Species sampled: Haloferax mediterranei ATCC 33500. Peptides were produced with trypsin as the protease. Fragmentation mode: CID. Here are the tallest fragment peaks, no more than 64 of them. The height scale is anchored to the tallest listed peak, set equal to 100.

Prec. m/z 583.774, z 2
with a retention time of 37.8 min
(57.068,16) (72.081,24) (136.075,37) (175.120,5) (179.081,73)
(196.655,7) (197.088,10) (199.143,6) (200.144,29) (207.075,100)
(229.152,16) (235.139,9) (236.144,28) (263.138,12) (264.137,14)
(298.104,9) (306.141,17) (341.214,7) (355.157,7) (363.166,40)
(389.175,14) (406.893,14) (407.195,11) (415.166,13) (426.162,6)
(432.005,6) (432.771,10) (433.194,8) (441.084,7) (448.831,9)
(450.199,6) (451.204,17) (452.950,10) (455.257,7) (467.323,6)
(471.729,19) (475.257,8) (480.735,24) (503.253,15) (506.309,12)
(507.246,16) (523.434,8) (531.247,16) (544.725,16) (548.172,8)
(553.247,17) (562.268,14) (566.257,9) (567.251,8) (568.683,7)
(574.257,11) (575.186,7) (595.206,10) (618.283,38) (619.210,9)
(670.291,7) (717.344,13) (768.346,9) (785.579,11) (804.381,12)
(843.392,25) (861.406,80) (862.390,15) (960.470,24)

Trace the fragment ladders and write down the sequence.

The precursor's neutral mass is 1165.533 Da, given m/z 583.774 and charge 2+.

Starting from water plus a proton (19.018), the y series reads from the C-terminus:
y1 175.120: +156.102 = R
y ion 503.253: +328.133 = an unread stretch
y ion 618.283: +115.030 = D
y ion 717.344: +99.061 = V
y ion 804.381: +87.037 = S
y ion 861.406: +57.025 = G
y ion 960.470: +99.064 = V
What is left from the last y ion to MH+: 206.07 = Y with the terminal +43.01

b ladder, read from the N-terminal end, beginning with a proton (1.007):
b1 207.075: +206.068 = Y with the terminal +43.01
b2 306.141: +99.066 = V
b3 363.166: +57.025 = G
b4 450.199: +87.033 = S

Result: [Carbamyl]-YVGSVD{328.133}R, incomplete where a mass is shown.

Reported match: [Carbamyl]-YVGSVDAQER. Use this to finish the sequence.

The gap of 328.133 is AQE, calculated 328.138.
Calculated mass 1165.536 Da; observed 1165.533 Da.

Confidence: highly likely, 90%
Fragment matches: 175.12 -> y1, 503.25 -> y4, 618.28 -> y5, 717.34 -> y6, 804.38 -> y7, 861.41 -> y8, 960.47 -> y9, 480.74 -> y9^2, 207.08 -> b1, 306.14 -> b2, 363.17 -> b3, 450.20 -> b4, 843.39 -> y8-H2O, 471.73 -> y9-H2O^2, 531.25 -> b5-H2O, 179.08 -> a1, 72.08 -> imm V, 136.08 -> imm Y